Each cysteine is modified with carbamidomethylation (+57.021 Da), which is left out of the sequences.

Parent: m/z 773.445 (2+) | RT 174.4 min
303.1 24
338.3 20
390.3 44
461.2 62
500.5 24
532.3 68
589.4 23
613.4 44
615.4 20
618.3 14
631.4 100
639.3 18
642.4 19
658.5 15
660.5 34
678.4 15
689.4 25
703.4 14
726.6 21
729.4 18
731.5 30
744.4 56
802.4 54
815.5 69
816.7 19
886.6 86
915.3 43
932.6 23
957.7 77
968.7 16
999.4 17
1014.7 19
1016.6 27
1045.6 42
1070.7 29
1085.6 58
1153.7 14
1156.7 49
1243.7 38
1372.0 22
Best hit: LGAYALAAAIVAASGAR
Reliability: 99%
Calculated mass: 1544.8675 Da | Explained intensity: 72% | Protein: Phosphatidylethanolamine N-methyltransferase (CGC20_2995, A0A504X2W9) | Taxon: Leishmania donovani | Precursor neutral mass: 1544.875 Da
Fragment ions:
ion	m/z
y7	631.4
y10	886.6
y11	957.7
y9	815.5
y6	532.3
y5	461.2
b12	1085.6
y8	744.4
b9	802.4
b13	1156.7
y7-H2O	613.4
y4	390.3
b14	1243.7
b7	660.5
b8	731.5
y12	1070.7
y3	303.1
b6	589.4
y9 13C	816.7
b11	1014.7
b7-H2O	642.4
a8	703.4

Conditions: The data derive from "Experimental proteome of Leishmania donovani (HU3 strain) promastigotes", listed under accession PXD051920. The sample under study is from Leishmania donovani. The sample: strain: HU3; material: promastigote cells; time: mid-logarithmic growth phase; medium: RPMI with 10% fetal bovine serum and hemin. The digesting enzyme was trypsin. MS instrument: LTQ Orbitrap Velos. Fragment tolerance: 0.5 m/z.